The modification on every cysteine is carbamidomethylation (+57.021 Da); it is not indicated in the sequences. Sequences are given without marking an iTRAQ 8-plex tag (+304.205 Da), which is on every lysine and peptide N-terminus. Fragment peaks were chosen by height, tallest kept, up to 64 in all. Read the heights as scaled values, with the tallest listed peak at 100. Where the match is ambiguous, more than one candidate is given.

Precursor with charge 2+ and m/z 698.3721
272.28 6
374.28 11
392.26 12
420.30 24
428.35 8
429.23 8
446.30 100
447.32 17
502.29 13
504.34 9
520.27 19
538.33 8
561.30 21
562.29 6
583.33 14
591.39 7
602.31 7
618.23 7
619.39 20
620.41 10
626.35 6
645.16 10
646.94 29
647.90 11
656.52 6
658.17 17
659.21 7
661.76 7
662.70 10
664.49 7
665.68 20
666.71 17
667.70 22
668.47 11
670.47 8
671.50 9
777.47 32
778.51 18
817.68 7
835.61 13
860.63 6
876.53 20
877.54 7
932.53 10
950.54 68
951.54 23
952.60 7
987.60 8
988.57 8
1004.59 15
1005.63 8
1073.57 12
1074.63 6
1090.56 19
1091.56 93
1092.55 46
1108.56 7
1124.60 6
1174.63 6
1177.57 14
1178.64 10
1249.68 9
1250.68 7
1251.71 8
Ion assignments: 446.30 is y4+ | 561.30 is y5+ | 777.47 is y7+ | 876.53 is y8+ | 1004.59 is y9+ | 392.26 is b1+ | 520.27 is b2+ | 619.39 is b3+ | 835.61 is b5+ | 950.54 is b6+ | 1108.56 is b8+ | 428.35 is y4-H2O+ | 429.23 is y4-NH3+ | 272.28 is y5-H2O++ | 502.29 is b2-H2O+ | 602.31 is b3-NH3+ | 932.53 is b6-H2O+ | 1090.56 is b8-H2O+ | 1091.56 is b8-NH3+ | 591.39 is a3+ | 447.32 is y4+ 13C | 562.29 is y5+ 13C | 620.41 is b3+ 13C | 778.51 is y7+ 13C | 877.54 is y8+ 13C | 951.54 is b6+ 13C | 1005.63 is y9+ 13C | 1092.55 is b8-NH3+ 13C
Leading candidate: SQVSEDGTLR
Confidence in the match: 99%
Elemental formula: C50[13C]7H98N17[15N]O22; Calculated monoisotopic mass: 1394.7308 Da; Matched intensity: 62%; Bonds covered: 6 of 9; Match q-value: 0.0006; From protein: HID1 domain containing (Hid1, D4A0C3); Position in protein: 630-639

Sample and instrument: Taxonomy: Rattus rattus. Sample conditions: material: INS-1E insulinoma cells; strain: INS-1E. For digestion, trypsin was used. Acquisition details: instrument LTQ Orbitrap Velos, fragmentation CID. Fragment m/z values are accurate only to about 0.5.